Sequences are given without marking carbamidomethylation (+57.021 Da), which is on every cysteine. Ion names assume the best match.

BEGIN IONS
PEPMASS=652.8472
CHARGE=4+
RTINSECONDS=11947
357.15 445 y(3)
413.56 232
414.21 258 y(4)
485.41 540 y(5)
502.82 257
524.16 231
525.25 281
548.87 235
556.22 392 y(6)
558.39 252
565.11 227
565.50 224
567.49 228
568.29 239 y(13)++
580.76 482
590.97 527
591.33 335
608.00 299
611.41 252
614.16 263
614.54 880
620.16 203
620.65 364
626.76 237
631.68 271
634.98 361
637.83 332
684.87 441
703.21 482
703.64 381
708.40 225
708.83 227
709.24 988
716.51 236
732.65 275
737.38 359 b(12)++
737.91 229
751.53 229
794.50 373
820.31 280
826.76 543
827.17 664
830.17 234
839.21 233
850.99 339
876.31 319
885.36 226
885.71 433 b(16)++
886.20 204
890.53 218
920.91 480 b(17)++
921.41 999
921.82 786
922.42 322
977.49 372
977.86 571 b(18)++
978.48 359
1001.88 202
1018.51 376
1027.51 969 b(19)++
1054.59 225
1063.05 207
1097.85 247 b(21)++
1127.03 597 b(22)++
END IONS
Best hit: LFIDNFDKYTDTPAGAALVAAGPKL
P(correct): 0.90
Runners-up: none found
Modifications: none; Precursor mass error: +0.5 ppm; Intensity explained: 23%; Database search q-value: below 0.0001; Protein: Phosphoenolpyruvate carboxykinase (ATP) (pckA, Q8X733); Protein positions: 516-540; Species: Escherichia coli; Order not shown by the fragments: L1-T12, P13-A16, P23-L25

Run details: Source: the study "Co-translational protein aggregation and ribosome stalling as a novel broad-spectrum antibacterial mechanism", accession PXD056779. The sample under study is from Escherichia coli. Conditions of this sample: material: cells. Protease: trypsin. Acquired on LTQ Orbitrap Elite. The fragment scans are low resolution (about ±0.5 m/z).